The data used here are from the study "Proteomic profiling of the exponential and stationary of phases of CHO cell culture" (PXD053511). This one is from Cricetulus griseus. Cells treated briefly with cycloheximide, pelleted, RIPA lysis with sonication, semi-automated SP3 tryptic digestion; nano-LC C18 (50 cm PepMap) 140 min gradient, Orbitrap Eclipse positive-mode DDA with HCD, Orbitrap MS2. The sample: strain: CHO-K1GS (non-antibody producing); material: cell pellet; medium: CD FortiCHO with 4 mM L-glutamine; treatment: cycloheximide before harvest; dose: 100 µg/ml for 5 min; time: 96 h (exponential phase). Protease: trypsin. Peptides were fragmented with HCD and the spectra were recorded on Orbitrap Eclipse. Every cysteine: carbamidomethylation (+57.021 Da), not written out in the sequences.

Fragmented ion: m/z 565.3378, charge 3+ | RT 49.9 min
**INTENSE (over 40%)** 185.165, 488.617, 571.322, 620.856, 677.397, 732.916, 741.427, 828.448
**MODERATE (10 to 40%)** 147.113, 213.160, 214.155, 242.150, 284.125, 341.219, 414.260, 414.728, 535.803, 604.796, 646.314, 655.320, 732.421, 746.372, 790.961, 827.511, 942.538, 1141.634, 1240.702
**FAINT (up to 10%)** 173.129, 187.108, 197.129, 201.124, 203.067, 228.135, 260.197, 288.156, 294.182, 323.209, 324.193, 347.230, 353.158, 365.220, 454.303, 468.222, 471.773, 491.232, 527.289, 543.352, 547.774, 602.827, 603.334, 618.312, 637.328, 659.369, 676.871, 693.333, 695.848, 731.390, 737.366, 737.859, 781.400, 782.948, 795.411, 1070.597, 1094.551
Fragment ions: {"147.113": "y1", "260.197": "y2", "347.230": "y3", "543.352": "y5", "827.511": "y7", "414.260": "y7²⁺", "942.538": "y8", "471.773": "y8²⁺", "1070.597": "y9", "535.803": "y9²⁺", "1141.634": "y10", "571.322": "y10²⁺", "1240.702": "y11", "620.856": "y11²⁺", "677.397": "y12²⁺", "741.427": "y13²⁺", "790.961": "y14²⁺", "213.160": "b2", "341.219": "b3", "454.303": "b4", "527.289": "y9-NH3²⁺", "732.421": "y13-H2O²⁺", "732.916": "y13-NH3²⁺", "323.209": "b3-H2O", "324.193": "b3-NH3", "185.165": "a2", "173.129": "internal SL-CO", "187.108": "internal VS", "197.129": "internal PV", "201.124": "internal SL", "214.155": "internal QI-CO", "228.135": "internal VQ", "242.150": "internal QI"}
Top candidate: LVQIVAQDQRPVSLK - firm, 99%
Mods: none; Elemental formula: C75H132N22O22; Precursor error: +1.7 ppm; Bond coverage: 12 of 14; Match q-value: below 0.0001; Precursor neutral mass: 1692.992 Da; Order not fixed by the main ion series: Q9-R10, P11-V12